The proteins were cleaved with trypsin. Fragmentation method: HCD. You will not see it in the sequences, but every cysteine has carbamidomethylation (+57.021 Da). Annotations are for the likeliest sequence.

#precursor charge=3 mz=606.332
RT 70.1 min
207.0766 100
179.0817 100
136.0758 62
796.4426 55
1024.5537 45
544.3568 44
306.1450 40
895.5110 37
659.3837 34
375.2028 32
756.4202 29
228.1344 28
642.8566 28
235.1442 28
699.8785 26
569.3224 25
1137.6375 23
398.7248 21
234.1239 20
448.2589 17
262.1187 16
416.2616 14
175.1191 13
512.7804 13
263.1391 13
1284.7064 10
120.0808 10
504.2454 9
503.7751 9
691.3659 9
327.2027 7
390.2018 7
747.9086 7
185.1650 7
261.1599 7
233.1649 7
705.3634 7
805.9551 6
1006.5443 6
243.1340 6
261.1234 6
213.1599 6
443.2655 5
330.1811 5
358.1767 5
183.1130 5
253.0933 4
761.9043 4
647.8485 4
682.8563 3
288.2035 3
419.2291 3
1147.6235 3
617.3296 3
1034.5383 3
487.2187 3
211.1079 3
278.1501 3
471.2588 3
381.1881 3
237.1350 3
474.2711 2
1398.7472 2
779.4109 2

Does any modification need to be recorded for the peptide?
Yep: carbamylation on the N-terminus.

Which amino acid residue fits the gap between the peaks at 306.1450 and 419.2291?
A difference of 113.0841 is observed; it matches leucine or isoleucine (L/I), residue mass 113.0841.

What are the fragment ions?
175.1191 = y1; 288.2035 = y2; 416.2616 = y4; 544.3568 = y5; 659.3837 = y6; 796.4426 = y7; 398.7248 = y7(2+); 895.5110 = y8; 448.2589 = y8(2+); 1024.5537 = y9; 512.7804 = y9(2+); 1137.6375 = y10; 569.3224 = y10(2+); 1284.7064 = y11; 642.8566 = y11(2+); 1398.7472 = y12; 699.8785 = y12(2+); 756.4202 = y13(2+); 805.9551 = y14(2+); 207.0766 = b1; 306.1450 = b2; 419.2291 = b3; 779.4109 = y7-17; 1006.5443 = y9-18; 503.7751 = y9-18(2+); 691.3659 = y12-17(2+); 747.9086 = y13-17(2+); 179.0817 = a1; 278.1501 = a2; 185.1650 = internal VL-28; 213.1599 = internal VL; 228.1344 = internal LN; 233.1649 = internal FL-28; 234.1239 = internal NF-28; 237.1350 = internal VH; 243.1340 = internal LE; 253.0933 = internal HD; 261.1599 = internal FL; 262.1187 = internal NF; 327.2027 = internal VLN; 375.2028 = internal LNF; 381.1881 = internal HDK; 390.2018 = internal FLE; 474.2711 = internal VLNF; 504.2454 = internal NFLE; 120.0808 = immonium F; 136.0758 = immonium Y

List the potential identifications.
(carb)-YVLNFLEVHDKGALR - 99%